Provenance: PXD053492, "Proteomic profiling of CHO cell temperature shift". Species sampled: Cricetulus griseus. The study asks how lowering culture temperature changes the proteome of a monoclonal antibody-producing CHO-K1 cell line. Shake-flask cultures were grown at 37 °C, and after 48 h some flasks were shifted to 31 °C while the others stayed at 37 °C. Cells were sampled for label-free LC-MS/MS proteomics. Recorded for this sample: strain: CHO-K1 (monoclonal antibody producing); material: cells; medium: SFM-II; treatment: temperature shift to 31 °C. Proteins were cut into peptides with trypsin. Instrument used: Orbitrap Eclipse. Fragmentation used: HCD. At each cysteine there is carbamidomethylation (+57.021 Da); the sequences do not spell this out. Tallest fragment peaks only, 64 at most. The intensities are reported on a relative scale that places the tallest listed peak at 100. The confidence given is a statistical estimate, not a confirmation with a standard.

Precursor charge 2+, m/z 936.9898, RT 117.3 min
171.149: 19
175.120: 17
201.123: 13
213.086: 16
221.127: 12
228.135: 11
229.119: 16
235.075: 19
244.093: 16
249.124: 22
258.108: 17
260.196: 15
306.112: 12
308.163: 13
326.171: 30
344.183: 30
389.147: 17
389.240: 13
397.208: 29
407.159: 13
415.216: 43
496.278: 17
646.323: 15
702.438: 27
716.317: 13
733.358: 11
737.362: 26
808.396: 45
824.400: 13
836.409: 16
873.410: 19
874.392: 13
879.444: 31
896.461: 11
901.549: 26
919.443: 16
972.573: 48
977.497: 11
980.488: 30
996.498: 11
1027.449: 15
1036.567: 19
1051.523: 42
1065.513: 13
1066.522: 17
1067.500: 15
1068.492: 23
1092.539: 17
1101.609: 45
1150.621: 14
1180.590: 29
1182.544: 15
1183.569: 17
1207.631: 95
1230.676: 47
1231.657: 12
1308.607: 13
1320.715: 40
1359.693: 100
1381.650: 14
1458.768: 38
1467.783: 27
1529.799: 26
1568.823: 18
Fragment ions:
260.20 y2
389.24 y3
702.44 y6
901.55 y8
972.57 y9
1101.61 y10
1230.68 y11
1359.69 y12
1458.77 y13
1529.80 y14
344.18 b3
415.22 b4
213.09 b2-H2O
326.17 b3-H2O
397.21 b4-H2O
496.28 b5-H2O
Suggested sequence: ETLAVEEEAAQSLLELK (prob. 0.99)
Error: -4.1 ppm
Cleavages seen: 10 of 16
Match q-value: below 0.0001
Observed mass: 1871.965 Da